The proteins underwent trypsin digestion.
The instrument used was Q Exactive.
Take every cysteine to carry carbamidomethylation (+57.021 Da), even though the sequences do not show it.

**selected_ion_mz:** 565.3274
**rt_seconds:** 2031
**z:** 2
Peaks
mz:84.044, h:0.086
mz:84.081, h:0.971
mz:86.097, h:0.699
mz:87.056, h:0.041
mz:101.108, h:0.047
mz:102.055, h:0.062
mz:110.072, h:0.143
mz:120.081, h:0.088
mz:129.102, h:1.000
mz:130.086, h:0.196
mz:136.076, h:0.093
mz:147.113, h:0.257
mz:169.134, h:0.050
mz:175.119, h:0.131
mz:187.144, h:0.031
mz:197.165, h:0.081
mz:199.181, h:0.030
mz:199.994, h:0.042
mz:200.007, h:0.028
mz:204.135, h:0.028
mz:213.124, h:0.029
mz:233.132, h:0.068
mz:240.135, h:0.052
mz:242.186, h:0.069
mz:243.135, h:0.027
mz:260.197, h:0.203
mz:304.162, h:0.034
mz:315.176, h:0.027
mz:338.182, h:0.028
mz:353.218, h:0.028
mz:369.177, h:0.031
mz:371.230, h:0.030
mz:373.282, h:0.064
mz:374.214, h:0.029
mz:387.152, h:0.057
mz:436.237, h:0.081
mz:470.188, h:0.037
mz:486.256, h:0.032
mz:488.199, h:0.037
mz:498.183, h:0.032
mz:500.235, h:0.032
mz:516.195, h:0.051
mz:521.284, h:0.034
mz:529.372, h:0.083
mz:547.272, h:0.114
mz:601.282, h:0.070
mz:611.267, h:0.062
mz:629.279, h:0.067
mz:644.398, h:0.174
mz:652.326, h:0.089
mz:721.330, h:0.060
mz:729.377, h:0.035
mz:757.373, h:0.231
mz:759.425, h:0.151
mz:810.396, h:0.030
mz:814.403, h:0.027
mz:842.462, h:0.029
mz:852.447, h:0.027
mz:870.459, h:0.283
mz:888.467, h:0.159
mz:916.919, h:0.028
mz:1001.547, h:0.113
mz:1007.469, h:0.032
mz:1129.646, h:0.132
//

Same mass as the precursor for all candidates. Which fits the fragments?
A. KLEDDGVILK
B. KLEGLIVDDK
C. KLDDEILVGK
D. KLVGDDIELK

Candidate A: KLEDDGVILK. In terms of matched b and y ions, the counts are 14 for A, 6 for B, 7 for C and 6 for D.

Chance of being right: 99%
Ion assignments: 84.044 (immonium E-H2O); 84.081 (immonium K-NH3); 86.097 (immonium L/I); 101.108 (a1); 102.055 (immonium E); 129.102 (y1-H2O); 130.086 (y1-NH3); 147.113 (y1); 242.186 (b2); 243.135 (internal LE); 260.197 (y2); 353.218 (b3-H2O); 371.230 (b3); 373.282 (y3); 387.152 (internal DDGV); 486.256 (b4); 529.372 (y5); 601.282 (b5); 644.398 (y6); 729.377 (a7); 757.373 (b7); 759.425 (y7); 842.462 (a8); 852.447 (b8-H2O); 870.459 (b8); 888.467 (y8); 1001.547 (y9); 1129.646 (p)